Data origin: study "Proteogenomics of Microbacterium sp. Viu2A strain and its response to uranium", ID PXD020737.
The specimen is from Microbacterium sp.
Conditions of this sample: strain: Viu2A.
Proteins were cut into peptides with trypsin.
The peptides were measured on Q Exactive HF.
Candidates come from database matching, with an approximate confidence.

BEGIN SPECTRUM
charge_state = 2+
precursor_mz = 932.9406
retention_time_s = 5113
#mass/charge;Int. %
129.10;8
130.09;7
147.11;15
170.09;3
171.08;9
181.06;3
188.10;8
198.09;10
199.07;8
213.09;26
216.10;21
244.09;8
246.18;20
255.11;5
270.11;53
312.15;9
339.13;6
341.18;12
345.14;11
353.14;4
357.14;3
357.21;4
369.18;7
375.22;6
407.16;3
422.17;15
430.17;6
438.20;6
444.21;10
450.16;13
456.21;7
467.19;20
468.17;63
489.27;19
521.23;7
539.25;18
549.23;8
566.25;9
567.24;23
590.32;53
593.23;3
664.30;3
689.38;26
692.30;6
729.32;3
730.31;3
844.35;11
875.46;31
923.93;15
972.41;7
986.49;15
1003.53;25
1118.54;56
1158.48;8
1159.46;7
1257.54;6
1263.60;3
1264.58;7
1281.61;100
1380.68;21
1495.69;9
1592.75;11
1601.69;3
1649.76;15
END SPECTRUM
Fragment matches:
y10+ 1281.61
b5-NH3+ 468.17
y9+ 1118.54
y5+ 590.32
int. GPD 270.11
y7+ 875.46
int. PD 213.09
y6+ 689.38
y8+ 1003.53
b6-NH3+ 567.24
b2+ 216.10
y11+ 1380.68
b5-H2O+ 467.19
y2+ 246.18
y4+ 489.27
prec-H2O++ 923.93
y8-NH3+ 986.49
y1+ 147.11
y13+ 1592.75
int. TNE 345.14
b8-H2O+ 844.35
b2-H2O+ 198.09
int. VTNE 444.21
int. PDV 312.15
b6-H2O+ 566.25
y12+ 1495.69
b10-H2O+ 1158.48
int. DQ 244.09
a2+ 188.10
y1-H2O+ 129.10
b2-NH3+ 199.07
y10-NH3+ 1264.58
int. GPDV 369.18
y1-NH3+ 130.09
b10-NH3+ 1159.46
b9-H2O+ 972.41
y3+ 375.22
int. DQW 430.17
b3-H2O+ 255.11
b4-NH3+ 353.14
y3-H2O+ 357.21
b7-NH3+ 730.31
b14-H2O+ 1601.69
int. YDQ 407.16
b7-H2O+ 729.32
y10-H2O+ 1263.60
int. YDQW 593.23
int. SGPD 357.14
Peptide candidates:
#1 QSGPDVYDQWVTNEVK (firm, 99%)
Modified residues: none; Molecular formula: C82H121N21O29; Calculated mass: 1863.8639 Da; Intensity explained: 86%; Precursor neutral mass: 1863.867 Da